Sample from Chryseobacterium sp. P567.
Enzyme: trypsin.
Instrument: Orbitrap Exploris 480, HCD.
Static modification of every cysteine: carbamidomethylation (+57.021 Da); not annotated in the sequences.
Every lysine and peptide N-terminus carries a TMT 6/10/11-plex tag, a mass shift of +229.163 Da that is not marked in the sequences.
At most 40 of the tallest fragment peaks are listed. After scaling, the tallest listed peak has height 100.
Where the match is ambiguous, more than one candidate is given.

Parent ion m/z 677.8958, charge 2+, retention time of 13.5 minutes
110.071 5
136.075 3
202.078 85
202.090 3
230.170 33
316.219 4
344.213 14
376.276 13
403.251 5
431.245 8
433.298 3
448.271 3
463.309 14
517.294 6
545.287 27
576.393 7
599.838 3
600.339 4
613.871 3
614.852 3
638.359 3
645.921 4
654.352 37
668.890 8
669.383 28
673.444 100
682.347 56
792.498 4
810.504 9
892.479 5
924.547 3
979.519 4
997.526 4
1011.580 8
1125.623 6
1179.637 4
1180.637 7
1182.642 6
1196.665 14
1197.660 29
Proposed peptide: NSNHPLSK
Certainty: very strong
Mods: only the fixed ones
Theoretical neutral mass: 1353.7770 Da
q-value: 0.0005
Measured neutral mass: 1353.777 Da
Peak labels:
- 673.44: y4
- 682.35: b4
- 654.35: a4
- 230.17: tag ion
- 669.38: precursor-NH3++
- 545.29: b3
- 463.31: y2
- 344.21: b1
- 376.28: y1
- 810.50: y5
- 668.89: precursor-H2O++
- 1011.58: y7
- 431.25: b2
- 576.39: y3
- 517.29: a3
- 892.48: b6
- 110.07: immonium H
- 403.25: a2
- 316.22: a1
- 792.50: y5-H2O
- 979.52: b7
- 924.55: y6